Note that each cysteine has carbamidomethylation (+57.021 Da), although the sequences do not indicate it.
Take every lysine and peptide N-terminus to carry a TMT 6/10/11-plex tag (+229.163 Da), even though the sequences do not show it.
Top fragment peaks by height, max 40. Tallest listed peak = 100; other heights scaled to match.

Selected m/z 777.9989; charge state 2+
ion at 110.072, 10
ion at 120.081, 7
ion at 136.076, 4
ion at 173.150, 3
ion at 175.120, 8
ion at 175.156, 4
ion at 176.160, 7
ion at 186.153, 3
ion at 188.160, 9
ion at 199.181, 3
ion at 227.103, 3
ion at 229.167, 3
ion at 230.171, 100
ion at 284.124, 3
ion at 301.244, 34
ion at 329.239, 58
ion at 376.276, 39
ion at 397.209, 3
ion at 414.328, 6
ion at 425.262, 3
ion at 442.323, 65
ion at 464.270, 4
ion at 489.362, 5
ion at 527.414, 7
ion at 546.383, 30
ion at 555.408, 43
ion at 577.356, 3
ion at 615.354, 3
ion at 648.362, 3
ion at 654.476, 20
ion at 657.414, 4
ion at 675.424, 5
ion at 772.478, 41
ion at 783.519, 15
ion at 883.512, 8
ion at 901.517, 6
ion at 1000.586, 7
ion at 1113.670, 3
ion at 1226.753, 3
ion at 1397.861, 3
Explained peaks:
227.103  internal-EP
230.171  whole tag
284.124  internal-PEG
301.244  a1
329.239  b1
376.276  y1
397.209  internal-PEGI
414.328  a2
442.323  b2
489.362  y2
527.414  a3
546.383  y3
555.408  b3
654.476  b4
657.414  y4-H2O
675.424  y4
772.478  y5
783.519  b5
883.512  y6-H2O
901.517  y6
1000.586  y7
1113.670  y8
1226.753  y9
Rank 1: VLIVEPEGIK
Assignment confidence: secure, 99%
Could also be: none close
Chemical formula: C67[13C]8H129N13[15N]2O19; Monoisotopic mass: 1553.9798 Da; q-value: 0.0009; Order not shown by the fragments: none

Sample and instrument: Sample organism: Mus musculus. The sample: strain: C57BL/6 background; material: tibialis anterior muscle; health: mixed: healthy and Duchenne muscular dystrophy models; time: 80 weeks of age; multiplexed genotypes: wild type, mdx, mdx52 (3 mice each); fraction: IEF fraction 62. Proteins were cut into peptides with trypsin. For these measurements the instrument was Q Exactive and fragmentation was done by HCD.